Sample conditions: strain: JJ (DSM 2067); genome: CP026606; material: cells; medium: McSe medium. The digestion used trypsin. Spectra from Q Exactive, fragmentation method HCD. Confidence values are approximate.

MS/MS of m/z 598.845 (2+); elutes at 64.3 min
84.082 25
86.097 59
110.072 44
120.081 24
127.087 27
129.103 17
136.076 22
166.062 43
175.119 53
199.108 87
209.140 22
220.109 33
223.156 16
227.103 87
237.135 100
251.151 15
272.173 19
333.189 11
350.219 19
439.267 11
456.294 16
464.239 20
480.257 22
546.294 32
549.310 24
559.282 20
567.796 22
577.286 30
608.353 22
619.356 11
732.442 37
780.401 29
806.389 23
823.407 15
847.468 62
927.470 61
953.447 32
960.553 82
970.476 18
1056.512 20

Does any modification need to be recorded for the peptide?
No, there is none to report.

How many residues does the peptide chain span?
Its length is 10 residues.

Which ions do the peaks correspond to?
y1 +R = 175.119, y4 +PIA = 456.294, y5 +Y = 619.356, y6 +L = 732.442, y7 +D = 847.468, y8 +I = 960.553, y9^2+ +H = 549.310, b2 +VH = 237.135, b3 +I = 350.219, y4-NH3 = 439.267, a2 = 209.140, internal-HI-CO = 223.156, internal-HI = 251.151, imm. L/I = 86.097, imm. H = 110.072, imm. Y = 136.076

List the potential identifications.
VHIDLYPIAR
P(correct): 99%

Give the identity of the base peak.
mz=237.135; ion=b2; description=the first 2 residues (VH), charge 1+